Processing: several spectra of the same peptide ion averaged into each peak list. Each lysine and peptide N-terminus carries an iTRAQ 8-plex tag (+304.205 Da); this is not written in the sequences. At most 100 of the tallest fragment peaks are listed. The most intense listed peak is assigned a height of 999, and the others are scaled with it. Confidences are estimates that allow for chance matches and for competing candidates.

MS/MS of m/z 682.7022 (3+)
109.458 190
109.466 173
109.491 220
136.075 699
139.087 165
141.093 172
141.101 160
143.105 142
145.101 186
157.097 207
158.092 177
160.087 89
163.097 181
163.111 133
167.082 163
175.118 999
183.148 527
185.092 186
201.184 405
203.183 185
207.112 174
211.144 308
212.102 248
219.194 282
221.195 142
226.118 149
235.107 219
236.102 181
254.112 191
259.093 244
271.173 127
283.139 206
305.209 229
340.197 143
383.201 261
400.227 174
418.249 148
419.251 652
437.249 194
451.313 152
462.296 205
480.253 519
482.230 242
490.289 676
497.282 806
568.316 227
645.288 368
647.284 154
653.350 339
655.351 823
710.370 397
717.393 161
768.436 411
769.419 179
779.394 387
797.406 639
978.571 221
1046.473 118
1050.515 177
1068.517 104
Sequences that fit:
#1 NAYGSPSSPLLSAPPQR - 99%
Mods: only the fixed ones
Chemical formula: C83[13C]7H144N25[15N]O28
Share of listed intensity explained: 66%
Bonds covered: 12 of 16
Source protein: Thylakoid lumenal protein TL20.3, chloroplastic (TL20.3, Q8H1Q1)
Residues: 246-262
Stretches of unproven order: P6-S8, P9-L10, P15-Q16
Matched peaks:
175.118: y1
655.351: y6
497.282: y4
136.075: immonium Y
490.289: b2
419.251: b1
797.406: b5
183.148: PL-28 internal
480.253: y4-17
768.436: y7
710.370: b4
779.394: b5-18
653.350: b3
211.144: PL internal
383.201: y3-17
305.209: intact tag
568.316: y5
978.571: y9
235.107: AY internal
157.097: SP-28 internal
462.296: a2
185.092: SP internal
769.419: a5
1050.515: b8-18
158.092: y1-17
207.112: AY-28 internal
400.227: y3
167.082: SP-18 internal
226.118: PQ internal
1068.517: b8

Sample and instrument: The sample under study is from Arabidopsis thaliana. Ion dissociation was performed by HCD.